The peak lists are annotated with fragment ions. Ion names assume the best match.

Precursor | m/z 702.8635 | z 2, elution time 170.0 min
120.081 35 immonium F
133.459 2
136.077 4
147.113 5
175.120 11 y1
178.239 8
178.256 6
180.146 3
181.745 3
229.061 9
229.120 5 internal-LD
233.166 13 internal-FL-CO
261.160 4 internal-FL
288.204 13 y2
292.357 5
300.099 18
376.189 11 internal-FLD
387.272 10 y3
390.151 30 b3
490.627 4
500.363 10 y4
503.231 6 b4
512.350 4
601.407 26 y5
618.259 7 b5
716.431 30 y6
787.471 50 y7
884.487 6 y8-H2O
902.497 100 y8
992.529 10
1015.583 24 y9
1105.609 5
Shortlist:
#1 C(pyrocam)VFLDADTLVLR	0.70

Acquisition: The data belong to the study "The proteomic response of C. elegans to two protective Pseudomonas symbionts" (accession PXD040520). The sample under study is from Caenorhabditis elegans. Conditions of this sample: material: whole body; genotype: wild type; treatment: Escherichia coli OP50 (control); time: 12 h post L4 (young adult); medium: peptone-free medium plates. Digestion of the proteins employed trypsin. Instrument = Orbitrap Fusion Lumos; fragmentation = HCD.